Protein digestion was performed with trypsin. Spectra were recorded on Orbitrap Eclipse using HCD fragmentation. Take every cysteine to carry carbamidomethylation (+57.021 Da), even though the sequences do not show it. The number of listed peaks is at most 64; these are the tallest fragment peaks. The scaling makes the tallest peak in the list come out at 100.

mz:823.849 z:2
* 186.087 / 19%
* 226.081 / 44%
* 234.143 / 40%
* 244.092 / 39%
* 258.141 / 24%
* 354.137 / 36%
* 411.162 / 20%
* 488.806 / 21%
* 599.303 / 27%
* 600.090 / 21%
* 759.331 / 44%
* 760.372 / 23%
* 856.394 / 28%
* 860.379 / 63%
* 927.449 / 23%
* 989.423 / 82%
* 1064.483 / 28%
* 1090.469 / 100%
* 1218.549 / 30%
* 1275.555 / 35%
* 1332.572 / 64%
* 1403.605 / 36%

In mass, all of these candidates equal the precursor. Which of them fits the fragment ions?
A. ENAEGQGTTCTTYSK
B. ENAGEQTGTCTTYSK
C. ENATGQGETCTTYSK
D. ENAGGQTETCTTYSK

D, namely ENAGGQTETCTTYSK. Compare the matched b and y ions: 7 for A, 8 for B, 8 for C and 10 for D.

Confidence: high, 99%
Ion assignments:
mz,ion
234.143,y2 +SK
599.303,y5 +TTY
759.331,y6 +C
860.379,y7 +T
989.423,y8 +E
1090.469,y9 +T
1275.555,y11 +GQ
1332.572,y12 +G
1403.605,y13 +A
244.092,b2 +EN
226.081,b2-H2O
354.137,b4-H2O
411.162,b5-H2O
186.087,int(NA)